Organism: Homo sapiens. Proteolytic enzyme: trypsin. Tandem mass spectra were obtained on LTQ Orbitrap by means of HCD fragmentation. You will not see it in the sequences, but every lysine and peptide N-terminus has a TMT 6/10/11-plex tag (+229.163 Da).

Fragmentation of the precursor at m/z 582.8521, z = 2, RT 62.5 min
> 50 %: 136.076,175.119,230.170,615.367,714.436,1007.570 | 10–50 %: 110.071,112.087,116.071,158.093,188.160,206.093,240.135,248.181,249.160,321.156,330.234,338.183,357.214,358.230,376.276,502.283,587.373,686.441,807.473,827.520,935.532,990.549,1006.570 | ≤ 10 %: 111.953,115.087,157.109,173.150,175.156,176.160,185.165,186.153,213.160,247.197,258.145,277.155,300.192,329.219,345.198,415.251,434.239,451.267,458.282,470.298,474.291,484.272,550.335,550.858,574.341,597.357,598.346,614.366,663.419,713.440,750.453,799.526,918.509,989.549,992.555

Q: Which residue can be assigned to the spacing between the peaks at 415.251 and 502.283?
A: A residue mass of 87.032, that of serine (S), matches the observed gap of 87.032.

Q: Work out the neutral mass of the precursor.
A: A neutral mass of 1163.690 Da follows from (m/z − 1.00728) × 2.

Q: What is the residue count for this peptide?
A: Residues: 8.

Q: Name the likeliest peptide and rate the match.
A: QGSLVLYR
Reliability: very strong, 99%
Could also be: -

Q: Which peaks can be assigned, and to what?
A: 112.09 imm R-NH3, 136.08 imm Y, 157.11 y1-H2O, 158.09 y1-NH3, 175.12 y1, 185.17 int. LV-CO, 213.16 int. LV, 230.17 intact tag, 240.14 int. GSL-H2O, 249.16 int. LY-CO, 258.15 int. GSL, 277.16 int. LY, 300.19 int. SLV, 321.16 y2-NH3, 330.23 a1, 338.18 y2, 357.21 int. GSLV, 358.23 b1, 415.25 b2, 434.24 y3-NH3, 451.27 y3, 474.29 a3, 484.27 b3-H2O, 502.28 b3, 550.34 y4, 574.34 precursor-NH3++, 587.37 a4, 597.36 b4-H2O, 598.35 b4-NH3, 615.37 b4, 663.42 y5, 686.44 a5, 714.44 b5, 750.45 y6, 799.53 a6, 807.47 y7, 827.52 b6

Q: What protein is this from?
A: Ribonucleases P/MRP protein subunit POP1 (POP1, Q99575), residues 289 to 296.